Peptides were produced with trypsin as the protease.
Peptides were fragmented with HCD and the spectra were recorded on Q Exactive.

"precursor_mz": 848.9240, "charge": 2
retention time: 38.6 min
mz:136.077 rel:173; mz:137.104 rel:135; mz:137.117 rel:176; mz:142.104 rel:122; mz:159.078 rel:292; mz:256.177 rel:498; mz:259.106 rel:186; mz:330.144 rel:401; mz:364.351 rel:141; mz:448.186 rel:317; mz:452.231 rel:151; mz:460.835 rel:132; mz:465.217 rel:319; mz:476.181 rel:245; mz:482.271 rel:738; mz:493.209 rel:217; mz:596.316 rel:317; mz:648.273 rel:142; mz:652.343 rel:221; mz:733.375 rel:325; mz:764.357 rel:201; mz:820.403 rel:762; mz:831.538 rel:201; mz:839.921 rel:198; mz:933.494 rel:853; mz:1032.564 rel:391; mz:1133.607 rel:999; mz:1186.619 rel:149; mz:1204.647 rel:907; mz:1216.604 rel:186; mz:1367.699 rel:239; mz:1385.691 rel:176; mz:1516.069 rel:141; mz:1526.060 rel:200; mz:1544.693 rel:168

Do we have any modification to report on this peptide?
Yes, the peptide carries a heavy SILAC label on K16.

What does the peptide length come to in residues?
Residues: 16.

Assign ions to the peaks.
y2 +TK[+8.0142] = 256.177; y4 +PE = 482.271; y5 +N = 596.316; y6 +H = 733.375; y7 +S = 820.403; y8 +I = 933.494; y9 +V = 1032.564; y10 +T = 1133.607; y11 +A = 1204.647; y12 +Y = 1367.699; b2 +AS = 159.078; b4 +GN = 330.144; b5 +Y = 493.209; b8 +ATV = 764.357; y1-H2O = 137.117; y11-H2O = 1186.619; b5-NH3 = 476.181; b7-NH3 = 648.273; parent-H2O 2+ = 839.921; int SGN = 259.106; int ISHN = 452.231; imm. Y = 136.077

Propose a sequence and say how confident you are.
ASGNYATVISHNPETK[+8.0142]
Confidence: 99%
Other candidates: none

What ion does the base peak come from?
The ion y10 accounts for m/z 1133.607: the last 10 residues (TVISHNPETK), charge 1+.

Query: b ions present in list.
b2, b4, b5 and b8.

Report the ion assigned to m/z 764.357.
The annotation at m/z 764.357 is b8, which stands for the first 8 residues (ASGNYATV), charge 1+.